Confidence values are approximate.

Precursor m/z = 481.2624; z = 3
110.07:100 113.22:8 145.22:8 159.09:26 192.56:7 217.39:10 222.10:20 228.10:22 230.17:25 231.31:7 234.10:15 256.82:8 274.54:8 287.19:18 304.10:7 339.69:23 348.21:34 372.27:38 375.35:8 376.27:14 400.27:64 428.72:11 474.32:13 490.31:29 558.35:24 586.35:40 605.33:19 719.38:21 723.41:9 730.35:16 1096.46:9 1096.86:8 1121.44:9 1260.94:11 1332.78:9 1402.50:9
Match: [+229.1629]-GIWHNDNK[+229.1629] [99%]
Theoretical neutral mass: 1440.7879 Da | Error: -15.6 ppm | Explained intensity: 62% | Cleavages seen: 7 of 7 | Residues the ladder does not order: none
Peak identities:
110.07 100 H immonium
113.22 8 unknown
145.22 8 unknown
159.09 26 W immonium
192.56 7 unknown
217.39 10 unknown
222.10 20 unknown
228.10 22 unknown
230.17 25 intact tag
231.31 7 unknown
234.10 15 unknown
256.82 8 unknown
274.54 8 unknown
287.19 18 b1
304.10 7 unknown
339.69 23 unknown
348.21 34 unknown
372.27 38 a2
375.35 8 unknown
376.27 14 y1
400.27 64 b2
428.72 11 y5²⁺
474.32 13 unknown
490.31 29 y2
558.35 24 a3
586.35 40 b3
605.33 19 y3
719.38 21 y4
723.41 9 b4
730.35 16 unknown
1096.46 9 unknown
1096.86 8 unknown
1121.44 9 unknown
1260.94 11 unknown
1332.78 9 unknown
1402.50 9 unknown

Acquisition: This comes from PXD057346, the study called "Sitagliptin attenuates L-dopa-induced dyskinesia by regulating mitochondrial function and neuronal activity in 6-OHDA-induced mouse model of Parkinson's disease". Sampled organism(s): Mus musculus. Experimental condition: run type: fraction series; material: striatum; mixed conditions: vehicle + L-dopa and sitagliptin + L-dopa; fraction: fraction 05. The peptides result from digestion with trypsin. Recorded with HCD fragmentation (instrument: Orbitrap Exploris 240).